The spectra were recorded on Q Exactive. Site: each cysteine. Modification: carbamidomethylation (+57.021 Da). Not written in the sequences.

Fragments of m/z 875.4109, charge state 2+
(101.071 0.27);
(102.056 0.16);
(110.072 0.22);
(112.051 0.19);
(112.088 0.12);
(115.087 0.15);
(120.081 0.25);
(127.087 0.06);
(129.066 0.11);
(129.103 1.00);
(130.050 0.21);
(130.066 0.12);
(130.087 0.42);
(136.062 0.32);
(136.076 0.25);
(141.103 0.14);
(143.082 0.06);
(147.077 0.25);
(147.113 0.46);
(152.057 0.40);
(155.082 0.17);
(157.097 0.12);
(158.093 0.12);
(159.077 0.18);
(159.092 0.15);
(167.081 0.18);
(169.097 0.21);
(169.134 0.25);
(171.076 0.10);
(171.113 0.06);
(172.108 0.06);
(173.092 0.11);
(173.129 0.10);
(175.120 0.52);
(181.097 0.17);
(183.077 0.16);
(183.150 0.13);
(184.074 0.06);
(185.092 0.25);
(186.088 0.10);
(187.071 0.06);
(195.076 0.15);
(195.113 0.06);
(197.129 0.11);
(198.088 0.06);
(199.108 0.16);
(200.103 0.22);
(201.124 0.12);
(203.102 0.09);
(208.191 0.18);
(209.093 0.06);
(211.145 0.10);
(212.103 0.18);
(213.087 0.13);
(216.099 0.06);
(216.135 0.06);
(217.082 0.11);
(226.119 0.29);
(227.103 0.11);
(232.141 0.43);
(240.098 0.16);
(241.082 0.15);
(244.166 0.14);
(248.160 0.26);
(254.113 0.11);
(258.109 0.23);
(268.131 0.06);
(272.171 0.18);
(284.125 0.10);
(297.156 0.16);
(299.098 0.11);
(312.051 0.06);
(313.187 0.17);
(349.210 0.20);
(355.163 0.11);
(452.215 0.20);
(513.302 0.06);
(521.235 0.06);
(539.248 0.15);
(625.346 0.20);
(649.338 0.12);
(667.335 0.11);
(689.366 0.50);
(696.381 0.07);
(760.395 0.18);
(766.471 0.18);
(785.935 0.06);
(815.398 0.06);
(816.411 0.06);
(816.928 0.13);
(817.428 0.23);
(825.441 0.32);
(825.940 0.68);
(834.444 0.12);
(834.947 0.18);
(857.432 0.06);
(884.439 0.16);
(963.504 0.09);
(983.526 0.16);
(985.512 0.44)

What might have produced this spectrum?
DGLS[Phospho]PSKPQAPGWTTK
Probability: 90%
Also possible: DGLSPS[Phospho]KPQAPGWTTK (5%)
The doubt is over which residue is modified.

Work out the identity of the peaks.
y1-H2O 129.103; y6 689.366; y1 147.113; y9 985.512; y1-NH3 130.087; imm(Q) 101.071; y2 248.160; b5-H3PO4 452.215; y3 349.210; y7 760.395; imm(W) 159.092; b6-H3PO4 539.248; y12^2 649.338; b7-H3PO4 667.335; b4-H3PO4 355.163; b10-H3PO4 963.504; b3-H2O 268.131

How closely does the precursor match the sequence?
m/z calculated: 875.4140. Resulting error: -3.6 ppm.

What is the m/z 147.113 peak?
The ion y1 gives the peak at m/z 147.113; it corresponds to the last residue (K), charge 1+.

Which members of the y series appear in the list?
y1, y2, y3, y6, y7, y9 and y12.